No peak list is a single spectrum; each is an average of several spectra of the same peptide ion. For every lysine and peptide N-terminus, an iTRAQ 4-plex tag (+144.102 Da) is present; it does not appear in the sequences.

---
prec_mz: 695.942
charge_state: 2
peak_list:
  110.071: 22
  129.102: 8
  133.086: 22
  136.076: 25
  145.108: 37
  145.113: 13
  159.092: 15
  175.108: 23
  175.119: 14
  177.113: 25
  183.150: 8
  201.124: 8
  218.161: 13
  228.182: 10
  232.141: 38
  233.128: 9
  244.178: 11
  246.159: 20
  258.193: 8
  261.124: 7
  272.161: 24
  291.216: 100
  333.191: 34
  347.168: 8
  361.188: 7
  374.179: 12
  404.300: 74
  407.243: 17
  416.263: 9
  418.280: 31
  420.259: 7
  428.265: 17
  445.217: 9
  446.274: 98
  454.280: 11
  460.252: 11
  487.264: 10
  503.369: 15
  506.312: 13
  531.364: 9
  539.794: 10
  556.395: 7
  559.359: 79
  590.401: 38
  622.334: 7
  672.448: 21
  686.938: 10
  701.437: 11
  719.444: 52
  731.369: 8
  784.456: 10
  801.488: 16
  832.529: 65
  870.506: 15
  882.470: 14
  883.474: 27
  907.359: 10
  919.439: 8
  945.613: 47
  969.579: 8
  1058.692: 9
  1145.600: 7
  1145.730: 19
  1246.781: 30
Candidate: TSIIIESVLK
Confidence: 0.99
Mods: only the fixed ones; Share of listed intensity explained: 61%; Bonds covered: 9 of 9; Order taken from the database: none
Assigned peaks: 145.108 is cleaved tag, 201.124 is int. SI, 218.161 is a1, 246.159 is b1, 291.216 is y1, 333.191 is b2, 404.300 is y2, 418.280 is a3, 428.265 is b3-H2O, 446.274 is b3, 503.369 is y3, 531.364 is a4, 559.359 is b4, 590.401 is y4, 672.448 is b5, 686.938 is p-H2O++, 701.437 is y5-H2O, 719.444 is y5, 801.488 is b6, 832.529 is y6, 870.506 is b7-H2O, 945.613 is y7, 969.579 is b8-H2O, 1058.692 is y8, 1145.730 is y9

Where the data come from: The material is from Plasmodium falciparum. MS/MS fragmentation: HCD.